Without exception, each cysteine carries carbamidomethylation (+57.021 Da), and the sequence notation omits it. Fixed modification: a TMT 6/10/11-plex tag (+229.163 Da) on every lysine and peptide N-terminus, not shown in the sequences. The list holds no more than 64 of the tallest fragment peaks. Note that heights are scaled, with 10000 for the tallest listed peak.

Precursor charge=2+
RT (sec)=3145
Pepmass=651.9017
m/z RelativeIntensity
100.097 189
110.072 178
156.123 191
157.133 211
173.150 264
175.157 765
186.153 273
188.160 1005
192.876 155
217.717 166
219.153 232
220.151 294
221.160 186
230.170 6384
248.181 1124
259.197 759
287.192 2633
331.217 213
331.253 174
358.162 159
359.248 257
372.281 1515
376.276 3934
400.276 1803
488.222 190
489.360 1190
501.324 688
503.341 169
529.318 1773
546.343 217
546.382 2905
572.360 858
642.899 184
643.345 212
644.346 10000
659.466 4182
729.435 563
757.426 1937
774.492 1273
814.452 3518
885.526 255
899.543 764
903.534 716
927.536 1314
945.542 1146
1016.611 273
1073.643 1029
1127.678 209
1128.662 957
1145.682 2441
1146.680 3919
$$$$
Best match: GLEDLGLK
Estimated confidence: 99%
Alternative assignments: -
Molecular formula: C53[13C]8H105N11[15N]2O17; Theoretical neutral mass: 1301.7960 Da; Precursor mass error: -5.5 ppm; Intensity explained: 74%; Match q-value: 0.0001; Source protein: Alanine--glyoxylate aminotransferase (agxtb, Q6PHK4); Position in protein: 332-339; Species: Danio rerio; Precursor neutral mass: 1301.789 Da; Order taken from the database: none
Identified fragments:
- 230.170: intact tag
- 259.197: a1
- 287.192: b1
- 358.162: int(LED)
- 359.248: y1-NH3
- 372.281: a2
- 376.276: y1
- 400.276: b2
- 489.360: y2
- 501.324: a3
- 529.318: b3
- 546.382: y3
- 642.899: precursor-H2O²⁺
- 644.346: b4
- 659.466: y4
- 729.435: a5
- 757.426: b5
- 774.492: y5
- 814.452: b6
- 885.526: y6-H2O
- 899.543: a7
- 903.534: y6
- 927.536: b7
- 1016.611: y7

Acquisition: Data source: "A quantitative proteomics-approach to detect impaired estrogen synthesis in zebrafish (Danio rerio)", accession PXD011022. The sample is from Danio rerio. Sample details: material: liver; time: 21 days exposure. Peptides were produced with trypsin as the protease. Recorded on Q Exactive.